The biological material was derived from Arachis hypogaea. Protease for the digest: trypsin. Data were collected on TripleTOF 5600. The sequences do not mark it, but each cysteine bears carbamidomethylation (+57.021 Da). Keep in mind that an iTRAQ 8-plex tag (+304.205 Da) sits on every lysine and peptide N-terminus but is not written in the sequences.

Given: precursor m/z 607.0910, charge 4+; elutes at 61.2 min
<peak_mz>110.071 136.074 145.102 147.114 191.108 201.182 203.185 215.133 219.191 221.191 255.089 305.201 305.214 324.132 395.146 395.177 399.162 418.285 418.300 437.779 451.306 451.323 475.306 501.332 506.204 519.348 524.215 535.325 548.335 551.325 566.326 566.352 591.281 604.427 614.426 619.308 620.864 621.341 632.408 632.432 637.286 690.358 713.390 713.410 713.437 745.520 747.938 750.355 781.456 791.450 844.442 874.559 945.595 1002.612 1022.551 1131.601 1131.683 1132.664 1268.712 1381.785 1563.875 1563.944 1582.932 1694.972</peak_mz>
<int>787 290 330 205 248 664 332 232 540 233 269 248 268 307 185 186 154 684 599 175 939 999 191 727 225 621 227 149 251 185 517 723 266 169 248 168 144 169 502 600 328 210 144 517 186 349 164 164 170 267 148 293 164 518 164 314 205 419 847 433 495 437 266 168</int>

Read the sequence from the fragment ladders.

The uncharged mass of the precursor at m/z 607.0910 (4+) is 2424.335 Da.

y ladder as read from the C-terminus, with water plus a proton (19.018) as the base:
y1 451.323: +432.305 = K(+304.21)
y2 566.352: +115.029 = D
y3 713.410: +147.058 = F
y4 844.442: +131.032 = M
From the final y ion to the full peptide (MH+): 1580.90 = a gap (residues unknown)

b series, read from the N-terminus, beginning at a proton (1.007):
b1 418.300: +417.293 = L/I with the terminal +304.21
b2 519.348: +101.048 = T
b3 632.432: +113.084 = L/I
b4 745.520: +113.088 = L/I
b5 874.559: +129.039 = E
b6 945.595: +71.036 = A
b7 1002.612: +57.017 = G
b9 1268.712: +266.100 = a gap, perhaps E + H
b10 1381.785: +113.073 = L/I

From b 1381.785, y 844.442 and the neutral mass: 200.12 = a gap, perhaps L/I + S, or T + V

Combined: LTLLEAG<266.100>L<200.12>MFDK. These steps give only the mass of each gap. L stands for leucine or isoleucine, which have the same mass.

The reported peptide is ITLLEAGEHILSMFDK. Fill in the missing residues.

The gap of 266.100 is EH, calculated 266.102.
The gap of 200.12 is LS, calculated 200.116.
Total: 2424.355 Da calculated, 2424.335 Da from the precursor.

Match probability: 99%
Peak annotations: 451.323: y1, 566.352: y2, 713.410: y3, 844.442: y4, 418.300: b1, 519.348: b2, 632.432: b3, 745.520: b4, 874.559: b5, 945.595: b6, 1002.612: b7, 1268.712: b9, 1381.785: b10, 747.938: b11++, 791.450: b12++, 548.335: y2-H2O, 501.332: b2-H2O, 614.426: b3-H2O, 1563.875: b12-H2O, 1694.972: b13-H2O, 604.427: a3, 324.132: int GEH, 110.071: Imm-H, 305.214: intact tag